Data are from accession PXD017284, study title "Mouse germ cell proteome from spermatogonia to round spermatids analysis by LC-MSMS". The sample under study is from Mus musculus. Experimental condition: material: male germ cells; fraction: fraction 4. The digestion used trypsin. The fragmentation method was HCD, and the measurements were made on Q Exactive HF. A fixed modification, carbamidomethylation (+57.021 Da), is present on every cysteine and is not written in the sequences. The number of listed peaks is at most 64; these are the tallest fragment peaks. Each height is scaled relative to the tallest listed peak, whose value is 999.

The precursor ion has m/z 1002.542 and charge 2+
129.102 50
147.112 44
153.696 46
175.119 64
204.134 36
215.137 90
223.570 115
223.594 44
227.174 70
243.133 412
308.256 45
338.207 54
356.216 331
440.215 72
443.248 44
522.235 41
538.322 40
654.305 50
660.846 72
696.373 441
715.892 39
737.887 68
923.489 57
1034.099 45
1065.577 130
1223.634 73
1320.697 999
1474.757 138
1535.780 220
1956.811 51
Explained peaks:
ion	m/z
y1 +R	175.119
y6	696.373
y8 +NI	923.489
y10 +AA	1065.577
y12 +GT	1223.634
y13 +P	1320.697
y13²⁺	660.846
y15 +SQ	1535.780
b2 +EL	243.133
b3 +L	356.216
y14-H2O²⁺	715.892
b3-H2O	338.207
b5-H2O	538.322
b15-H2O	1474.757
a2	215.137
int(LL)	227.174
Candidates, best first:
#1 ELLLSQPGTAANIPSHVTR | secure, 99%
Molecular formula: C87H146N26O28; Intensity explained: 81%; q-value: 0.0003; From protein: Synaptosomal-associated protein 47 (Snap47, Q8R570); Location: 100-118; Taxon: Mus musculus